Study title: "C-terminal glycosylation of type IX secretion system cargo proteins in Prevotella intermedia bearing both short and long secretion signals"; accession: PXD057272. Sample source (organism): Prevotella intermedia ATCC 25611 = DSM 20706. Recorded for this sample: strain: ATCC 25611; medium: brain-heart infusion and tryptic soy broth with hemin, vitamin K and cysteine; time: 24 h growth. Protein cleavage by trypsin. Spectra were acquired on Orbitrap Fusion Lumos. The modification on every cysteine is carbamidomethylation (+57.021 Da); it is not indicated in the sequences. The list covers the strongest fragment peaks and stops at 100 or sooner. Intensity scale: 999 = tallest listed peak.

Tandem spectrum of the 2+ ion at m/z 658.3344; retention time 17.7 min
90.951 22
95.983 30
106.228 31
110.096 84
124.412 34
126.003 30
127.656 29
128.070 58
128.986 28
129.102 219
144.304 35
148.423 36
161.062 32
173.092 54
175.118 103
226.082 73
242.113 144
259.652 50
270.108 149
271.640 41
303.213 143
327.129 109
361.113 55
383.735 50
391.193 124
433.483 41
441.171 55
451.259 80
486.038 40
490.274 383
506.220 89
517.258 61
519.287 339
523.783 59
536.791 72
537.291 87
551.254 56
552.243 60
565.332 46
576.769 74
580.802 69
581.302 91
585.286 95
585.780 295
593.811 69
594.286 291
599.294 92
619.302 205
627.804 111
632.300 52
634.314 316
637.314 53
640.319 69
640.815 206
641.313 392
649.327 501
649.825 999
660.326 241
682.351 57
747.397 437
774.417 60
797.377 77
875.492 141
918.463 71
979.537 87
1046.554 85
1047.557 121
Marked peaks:
649.825,parent-NH3++
649.327,parent-H2O++
747.397,y6
519.287,y4
634.314,y5
129.102,y1-H2O
270.108,b2
242.113,a2
303.213,y2
875.492,y7
327.129,b3
585.286,b10++
581.302,y10++ M+1
1046.554,y9
797.377,b7
576.769,b10-NH3++
580.802,y10++
552.243,b5-NH3
523.783,y9++
128.070,a1
682.351,b6
551.254,b5-H2O
441.171,b4
Peptide call: [Delta:H(2)C(2)]-ENGNKLDSERK (confidence 0.85)
Modified residues: an acetaldehyde adduct on the N-terminus
Calculated mass: 1314.6528 Da
Mass error: +1.1 ppm
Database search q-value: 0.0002
Order not fixed by the main ion series: S8-E9